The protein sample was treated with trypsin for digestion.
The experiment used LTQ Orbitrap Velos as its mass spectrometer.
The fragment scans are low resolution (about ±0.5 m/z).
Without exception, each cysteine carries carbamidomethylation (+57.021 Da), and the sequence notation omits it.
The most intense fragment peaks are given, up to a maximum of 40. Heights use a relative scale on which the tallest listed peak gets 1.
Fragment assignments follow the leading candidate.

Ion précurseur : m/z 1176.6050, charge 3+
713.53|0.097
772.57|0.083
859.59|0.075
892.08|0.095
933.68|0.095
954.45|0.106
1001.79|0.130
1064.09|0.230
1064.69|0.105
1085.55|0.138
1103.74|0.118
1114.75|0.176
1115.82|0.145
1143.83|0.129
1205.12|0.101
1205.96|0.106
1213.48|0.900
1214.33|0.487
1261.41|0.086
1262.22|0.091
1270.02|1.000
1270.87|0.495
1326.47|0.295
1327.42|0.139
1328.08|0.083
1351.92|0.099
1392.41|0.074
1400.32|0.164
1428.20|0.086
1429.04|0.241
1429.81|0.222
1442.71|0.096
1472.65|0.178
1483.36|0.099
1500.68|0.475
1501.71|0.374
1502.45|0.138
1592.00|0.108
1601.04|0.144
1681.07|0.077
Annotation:
1001.79,y9
1114.75,y10
1213.48,y22(2+)
1270.02,y23(2+)
1326.47,y24(2+)
933.68,y25(3+)
1428.20,y26(2+)
1500.68,y28(2+)
1103.74,b11
713.53,b8-17
1085.55,b11-18
1442.71,b15-17
1115.82,y10 M+1
Matches:
1. EAQSLGSGFIISPDGYILTNNHVIADADEILVR, 0.90
PTMs: none
Theoretical neutral mass: 3526.7944 Da
Bond coverage: 8 of 32
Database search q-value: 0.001
Precursor neutral mass: 3526.793 Da
Residues whose order the peaks leave open: E1-L5, G6-S7, S12-V23, A25-R33